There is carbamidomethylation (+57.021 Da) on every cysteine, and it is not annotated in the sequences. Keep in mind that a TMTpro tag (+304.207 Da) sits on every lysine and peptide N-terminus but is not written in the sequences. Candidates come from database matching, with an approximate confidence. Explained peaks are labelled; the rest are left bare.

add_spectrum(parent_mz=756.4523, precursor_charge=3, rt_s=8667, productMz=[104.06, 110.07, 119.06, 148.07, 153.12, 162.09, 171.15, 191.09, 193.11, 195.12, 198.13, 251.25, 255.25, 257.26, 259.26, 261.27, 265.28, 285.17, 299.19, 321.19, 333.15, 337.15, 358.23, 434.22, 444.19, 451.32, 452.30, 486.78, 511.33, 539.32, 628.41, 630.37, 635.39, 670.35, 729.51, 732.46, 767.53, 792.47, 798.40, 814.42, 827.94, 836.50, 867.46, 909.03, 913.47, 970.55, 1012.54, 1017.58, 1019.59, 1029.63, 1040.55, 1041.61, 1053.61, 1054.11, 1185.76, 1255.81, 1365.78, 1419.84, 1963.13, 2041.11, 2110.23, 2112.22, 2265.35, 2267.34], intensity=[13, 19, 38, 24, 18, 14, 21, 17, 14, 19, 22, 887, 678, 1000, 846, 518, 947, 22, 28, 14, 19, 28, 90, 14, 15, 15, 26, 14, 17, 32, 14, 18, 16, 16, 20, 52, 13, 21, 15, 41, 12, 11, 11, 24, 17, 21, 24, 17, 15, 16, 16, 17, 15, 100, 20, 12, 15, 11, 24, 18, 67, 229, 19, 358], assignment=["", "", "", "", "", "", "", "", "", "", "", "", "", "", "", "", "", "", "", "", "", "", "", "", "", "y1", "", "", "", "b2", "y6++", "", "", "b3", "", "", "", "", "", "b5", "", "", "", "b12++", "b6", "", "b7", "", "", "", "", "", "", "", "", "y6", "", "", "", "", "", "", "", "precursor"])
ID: FSMGSVVAGMLKK
Estimated confidence: very likely, 90%
Modified residues: only the fixed ones
Calculated mass: 2266.3363 Da
Precursor mass error: -0.5 ppm
Matched intensity: 8%
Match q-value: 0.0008
Order not fixed by the main ion series: F1-S2, G4-S5, A8-K12

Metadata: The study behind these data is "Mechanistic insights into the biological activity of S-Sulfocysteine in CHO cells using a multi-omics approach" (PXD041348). Source organism: Cricetulus griseus. Sample conditions: run type: fraction series; strain: CHO-K1 GS; material: cells; extract: tryptic peptides, high pH reversed-phase fraction; fraction: fraction 4. Digest: trypsin. The instrument was timsTOF Pro.